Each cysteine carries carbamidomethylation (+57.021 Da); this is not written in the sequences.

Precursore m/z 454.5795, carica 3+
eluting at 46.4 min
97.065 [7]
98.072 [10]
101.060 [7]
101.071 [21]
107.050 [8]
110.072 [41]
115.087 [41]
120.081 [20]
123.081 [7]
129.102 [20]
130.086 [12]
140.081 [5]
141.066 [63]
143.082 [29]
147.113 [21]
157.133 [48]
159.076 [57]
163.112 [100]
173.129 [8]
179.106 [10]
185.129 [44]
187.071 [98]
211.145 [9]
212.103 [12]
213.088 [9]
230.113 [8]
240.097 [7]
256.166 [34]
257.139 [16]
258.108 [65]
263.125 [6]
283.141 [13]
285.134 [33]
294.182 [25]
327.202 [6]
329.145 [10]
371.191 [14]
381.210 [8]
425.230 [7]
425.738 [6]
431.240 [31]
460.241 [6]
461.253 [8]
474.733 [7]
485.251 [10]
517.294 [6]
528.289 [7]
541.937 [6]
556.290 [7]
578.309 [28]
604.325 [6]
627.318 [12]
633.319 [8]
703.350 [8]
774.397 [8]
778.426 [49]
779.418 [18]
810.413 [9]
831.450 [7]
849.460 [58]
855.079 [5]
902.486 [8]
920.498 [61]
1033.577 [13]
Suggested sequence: ADAALAASLFHFK 0.99
Error: +2.0 ppm; Backbone bonds with an ion: 10 of 12; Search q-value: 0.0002; From protein: Imidazole glycerol phosphate synthase subunit HisF (hisF, B0MA09); Protein positions: 221-233; Species: Anaerostipes caccae; Residues the ladder does not order: A1-D2, S8-L9
Annotated peaks: y1 (147.113), y2 (294.182), y3 (431.240), y4 (578.309), y6 (778.426), y7 (849.460), y7 2+ (425.230), y8 (920.498), y9 (1033.577), y9 2+ (517.294), b2 (187.071), b3 (258.108), b4 (329.145), y1-H2O (129.102), y1-NH3 (130.086), y7-H2O (831.450), y8-H2O (902.486), b3-H2O (240.097), a2 (159.076), a3 (230.113), int. AA-CO (115.087), int. AA (143.082), int. AL-CO (157.133), int. AL (185.129), int. AAL (256.166), int. FH-CO (257.139), int. FH (285.134), int. AALA (327.202), int. DAAL (371.191), int. SLFH (485.251), immonium H (110.072), immonium F (120.081)

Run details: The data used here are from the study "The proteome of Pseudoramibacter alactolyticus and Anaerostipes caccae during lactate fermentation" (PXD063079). Species listed for the study: Anaerostipes caccae and Pseudoramibacter alactolyticus. Sample conditions: material: cells; time: mid-exponential phase. For digestion, trypsin was used. Which instrument and fragmentation? Q Exactive and HCD.